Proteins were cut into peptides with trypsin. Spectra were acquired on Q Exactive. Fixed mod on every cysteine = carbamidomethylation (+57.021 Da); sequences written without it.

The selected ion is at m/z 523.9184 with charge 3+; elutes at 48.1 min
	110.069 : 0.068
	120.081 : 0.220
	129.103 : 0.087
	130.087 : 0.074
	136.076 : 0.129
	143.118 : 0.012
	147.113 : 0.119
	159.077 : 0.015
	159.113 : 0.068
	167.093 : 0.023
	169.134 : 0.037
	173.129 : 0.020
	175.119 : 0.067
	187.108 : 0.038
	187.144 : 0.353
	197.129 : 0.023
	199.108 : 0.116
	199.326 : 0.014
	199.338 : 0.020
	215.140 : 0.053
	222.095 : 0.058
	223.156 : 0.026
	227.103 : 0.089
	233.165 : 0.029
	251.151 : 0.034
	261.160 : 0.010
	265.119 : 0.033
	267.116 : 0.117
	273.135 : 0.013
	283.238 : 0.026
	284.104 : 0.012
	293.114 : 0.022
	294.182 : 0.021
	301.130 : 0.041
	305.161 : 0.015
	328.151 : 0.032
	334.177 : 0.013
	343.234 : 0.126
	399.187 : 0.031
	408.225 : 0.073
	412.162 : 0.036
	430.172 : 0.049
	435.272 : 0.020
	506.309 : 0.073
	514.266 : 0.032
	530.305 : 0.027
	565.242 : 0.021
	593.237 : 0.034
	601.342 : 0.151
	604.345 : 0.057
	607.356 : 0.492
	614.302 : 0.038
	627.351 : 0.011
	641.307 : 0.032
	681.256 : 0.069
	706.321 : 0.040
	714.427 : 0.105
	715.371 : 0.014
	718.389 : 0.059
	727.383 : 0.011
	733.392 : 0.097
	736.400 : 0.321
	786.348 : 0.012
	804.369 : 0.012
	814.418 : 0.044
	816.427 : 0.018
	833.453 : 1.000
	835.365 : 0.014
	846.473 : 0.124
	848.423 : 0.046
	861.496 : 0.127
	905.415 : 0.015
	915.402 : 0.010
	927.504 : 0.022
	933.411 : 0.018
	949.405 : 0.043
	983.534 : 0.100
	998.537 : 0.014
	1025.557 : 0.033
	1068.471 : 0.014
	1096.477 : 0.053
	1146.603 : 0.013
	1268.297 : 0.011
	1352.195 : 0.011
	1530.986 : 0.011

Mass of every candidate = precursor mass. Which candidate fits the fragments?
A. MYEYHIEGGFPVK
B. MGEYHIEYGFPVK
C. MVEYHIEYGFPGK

The peptide is MYEYHIEGGFPVK (A). Looking at matched b and y ions, we get 7 for A, 2 for B and 1 for C.

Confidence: confident, 99%
What each peak is: {"147.113": "y1", "343.234": "y3", "604.345": "y6", "733.392": "y7", "846.473": "y8", "983.534": "y9", "1146.603": "y10", "129.103": "y1-H2O", "130.087": "y1-NH3", "715.371": "y7-H2O", "267.116": "a2", "412.162": "int. EYH-H2O", "430.172": "int. EYH", "593.237": "int. YEYH", "110.069": "immonium H", "120.081": "immonium F", "136.076": "immonium Y"}
Probably co-isolated: TIPETAIFR (2+, m/z 524.30): y1 175.119, b2 215.140, y3 435.272, y4 506.309, y5 607.356, y6 736.400, y7 833.453